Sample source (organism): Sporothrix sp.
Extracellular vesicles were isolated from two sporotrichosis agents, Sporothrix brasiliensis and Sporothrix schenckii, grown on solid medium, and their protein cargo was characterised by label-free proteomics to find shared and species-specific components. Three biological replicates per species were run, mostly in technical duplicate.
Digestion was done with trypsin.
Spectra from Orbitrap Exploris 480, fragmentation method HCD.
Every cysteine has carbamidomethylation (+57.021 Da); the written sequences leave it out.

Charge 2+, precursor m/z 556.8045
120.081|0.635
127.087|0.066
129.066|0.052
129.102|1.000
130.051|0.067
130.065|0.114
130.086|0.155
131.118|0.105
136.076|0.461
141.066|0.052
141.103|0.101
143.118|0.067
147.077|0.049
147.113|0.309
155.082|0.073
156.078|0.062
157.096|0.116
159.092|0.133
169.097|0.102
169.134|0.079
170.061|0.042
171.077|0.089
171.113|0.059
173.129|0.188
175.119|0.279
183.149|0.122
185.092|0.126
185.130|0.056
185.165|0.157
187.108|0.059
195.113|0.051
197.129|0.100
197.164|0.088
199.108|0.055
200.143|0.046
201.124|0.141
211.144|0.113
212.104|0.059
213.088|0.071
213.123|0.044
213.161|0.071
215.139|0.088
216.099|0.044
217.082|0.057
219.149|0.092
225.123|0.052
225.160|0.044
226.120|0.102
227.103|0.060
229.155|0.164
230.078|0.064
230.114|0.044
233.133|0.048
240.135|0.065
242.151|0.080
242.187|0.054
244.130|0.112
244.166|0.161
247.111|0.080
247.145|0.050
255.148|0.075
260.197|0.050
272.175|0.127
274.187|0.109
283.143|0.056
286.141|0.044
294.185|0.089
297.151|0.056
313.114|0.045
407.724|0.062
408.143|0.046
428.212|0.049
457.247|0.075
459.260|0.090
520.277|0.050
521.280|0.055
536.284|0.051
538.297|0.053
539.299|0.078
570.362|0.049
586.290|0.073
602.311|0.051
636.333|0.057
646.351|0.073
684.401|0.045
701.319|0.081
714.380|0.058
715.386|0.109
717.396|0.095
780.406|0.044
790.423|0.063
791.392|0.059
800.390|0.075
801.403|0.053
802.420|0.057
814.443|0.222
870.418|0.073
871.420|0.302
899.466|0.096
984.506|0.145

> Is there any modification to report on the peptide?
No, none.

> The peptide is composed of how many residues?
The peptide is 9 residues long.

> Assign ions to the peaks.
147.113 (y1) | 294.185 (y2) | 457.247 (y3) | 586.290 (y4) | 701.319 (y5) | 800.390 (y6) | 871.420 (y7) | 984.506 (y8) | 242.187 (b2) | 129.102 (y1-H2O) | 130.086 (y1-NH3) | 225.160 (b2-NH3) | 801.403 (b7-H2O) | 286.141 (internal AVD) | 408.143 (internal DEY) | 120.081 (imm F) | 136.076 (imm Y)

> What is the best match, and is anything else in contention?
{"KLAVDEYFK": "99%"}